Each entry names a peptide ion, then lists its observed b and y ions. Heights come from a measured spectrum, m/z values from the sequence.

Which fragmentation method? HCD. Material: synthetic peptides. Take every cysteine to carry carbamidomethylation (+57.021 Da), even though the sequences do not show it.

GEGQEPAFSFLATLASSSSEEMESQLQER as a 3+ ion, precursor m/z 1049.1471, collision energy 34
productMz: 175.119 | relInt: 52 | ion: y(1)
productMz: 187.071 | relInt: 25 | ion: b(2)
productMz: 244.093 | relInt: 14 | ion: b(3)
productMz: 304.162 | relInt: 36 | ion: y(2)
productMz: 372.151 | relInt: 12 | ion: b(4)
productMz: 432.220 | relInt: 51 | ion: y(3)
productMz: 501.194 | relInt: 35 | ion: b(5)
productMz: 545.304 | relInt: 53 | ion: y(4)
productMz: 669.284 | relInt: 5 | ion: b(7)
productMz: 673.363 | relInt: 27 | ion: y(5)
productMz: 760.395 | relInt: 100 | ion: y(6)
productMz: 816.352 | relInt: 20 | ion: b(8)
productMz: 889.437 | relInt: 74 | ion: y(7)
productMz: 903.384 | relInt: 8 | ion: b(9)
productMz: 1020.478 | relInt: 65 | ion: y(8)
productMz: 1149.521 | relInt: 55 | ion: y(9)
productMz: 1163.537 | relInt: 20 | ion: b(11)
productMz: 1234.574 | relInt: 13 | ion: b(12)
productMz: 1278.563 | relInt: 34 | ion: y(10)
productMz: 1335.622 | relInt: 11 | ion: b(13)
productMz: 1365.595 | relInt: 39 | ion: y(11)
productMz: 1452.627 | relInt: 38 | ion: y(12)
productMz: 1539.659 | relInt: 24 | ion: y(13)
productMz: 1626.691 | relInt: 35 | ion: y(14)
productMz: 1697.728 | relInt: 20 | ion: y(15)

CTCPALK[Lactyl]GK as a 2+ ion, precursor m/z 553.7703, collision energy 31
productMz: 147.113 | relInt: 7 | ion: y(1)
productMz: 204.134 | relInt: 21 | ion: y(2)
productMz: 343.216 | relInt: 11 | ion: y(6)(2+)
productMz: 404.250 | relInt: 31 | ion: y(3)
productMz: 517.334 | relInt: 15 | ion: y(4)
productMz: 588.372 | relInt: 12 | ion: y(5)
productMz: 685.424 | relInt: 100 | ion: y(6)

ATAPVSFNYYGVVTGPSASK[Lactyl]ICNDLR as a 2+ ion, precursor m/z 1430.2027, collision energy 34
productMz: 175.119 | relInt: 47 | ion: y(1)
productMz: 288.203 | relInt: 100 | ion: y(2)
productMz: 403.230 | relInt: 22 | ion: y(3)
productMz: 1389.679 | relInt: 50 | ion: y(12)

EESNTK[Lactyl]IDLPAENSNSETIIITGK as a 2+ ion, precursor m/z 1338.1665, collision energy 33
productMz: 147.113 | relInt: 28 | ion: y(1)
productMz: 204.134 | relInt: 48 | ion: y(2)
productMz: 305.182 | relInt: 100 | ion: y(3)
productMz: 418.266 | relInt: 65 | ion: y(4)
productMz: 531.350 | relInt: 53 | ion: y(5)
productMz: 1573.807 | relInt: 43 | ion: y(15)

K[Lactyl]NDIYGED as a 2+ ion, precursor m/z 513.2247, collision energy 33
productMz: 134.045 | relInt: 69 | ion: y(1)
productMz: 263.087 | relInt: 4 | ion: y(2)
productMz: 315.166 | relInt: 33 | ion: b(2)
productMz: 320.109 | relInt: 5 | ion: y(3)
productMz: 430.193 | relInt: 100 | ion: b(3)
productMz: 483.172 | relInt: 3 | ion: y(4)
productMz: 543.277 | relInt: 29 | ion: b(4)
productMz: 706.341 | relInt: 3 | ion: b(5)
productMz: 763.362 | relInt: 5 | ion: b(6)

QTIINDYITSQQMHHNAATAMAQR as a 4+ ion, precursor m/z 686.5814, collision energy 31
productMz: 175.119 | relInt: 29 | ion: y(1)
productMz: 230.114 | relInt: 26 | ion: b(2)
productMz: 303.178 | relInt: 7 | ion: y(2)
productMz: 339.174 | relInt: 4 | ion: y(6)(2+)
productMz: 343.198 | relInt: 12 | ion: b(3)
productMz: 456.282 | relInt: 2 | ion: b(4)
productMz: 505.255 | relInt: 15 | ion: y(4)
productMz: 535.762 | relInt: 7 | ion: y(10)(2+)
productMz: 561.260 | relInt: 11 | ion: y(15)(3+)
productMz: 576.292 | relInt: 20 | ion: y(5)
productMz: 594.942 | relInt: 6 | ion: y(16)(3+)
productMz: 604.290 | relInt: 54 | ion: b(15)(3+)
productMz: 604.291 | relInt: 54 | ion: y(11)(2+)
productMz: 665.983 | relInt: 4 | ion: b(17)(3+)
productMz: 669.811 | relInt: 13 | ion: y(12)(2+)
productMz: 677.340 | relInt: 35 | ion: y(6)
productMz: 685.352 | relInt: 17 | ion: b(6)
productMz: 686.991 | relInt: 11 | ion: y(18)(3+)
productMz: 725.334 | relInt: 27 | ion: y(19)(3+)
productMz: 733.841 | relInt: 2 | ion: y(13)(2+)
productMz: 748.377 | relInt: 28 | ion: y(7)
productMz: 763.348 | relInt: 6 | ion: y(20)(3+)
productMz: 797.870 | relInt: 15 | ion: y(14)(2+)
productMz: 801.043 | relInt: 12 | ion: y(21)(3+)
productMz: 819.414 | relInt: 26 | ion: y(8)
productMz: 837.401 | relInt: 4 | ion: b(14)(2+)
productMz: 841.386 | relInt: 41 | ion: y(15)(2+)
productMz: 848.415 | relInt: 7 | ion: b(7)
productMz: 891.910 | relInt: 100 | ion: y(16)(2+)
productMz: 933.457 | relInt: 4 | ion: y(9)
productMz: 948.452 | relInt: 45 | ion: y(17)(2+)
productMz: 961.499 | relInt: 8 | ion: b(8)
productMz: 1029.983 | relInt: 1 | ion: y(18)(2+)
productMz: 1070.516 | relInt: 17 | ion: y(10)
productMz: 1084.513 | relInt: 1 | ion: b(19)(2+)
productMz: 1087.497 | relInt: 8 | ion: y(19)(2+)
productMz: 1144.518 | relInt: 7 | ion: y(20)(2+)
productMz: 1201.060 | relInt: 9 | ion: y(21)(2+)
productMz: 1207.575 | relInt: 16 | ion: y(11)
productMz: 1257.602 | relInt: 3 | ion: y(22)(2+)
productMz: 1277.637 | relInt: 1 | ion: b(11)
productMz: 1338.615 | relInt: 2 | ion: y(12)
productMz: 1466.674 | relInt: 1 | ion: y(13)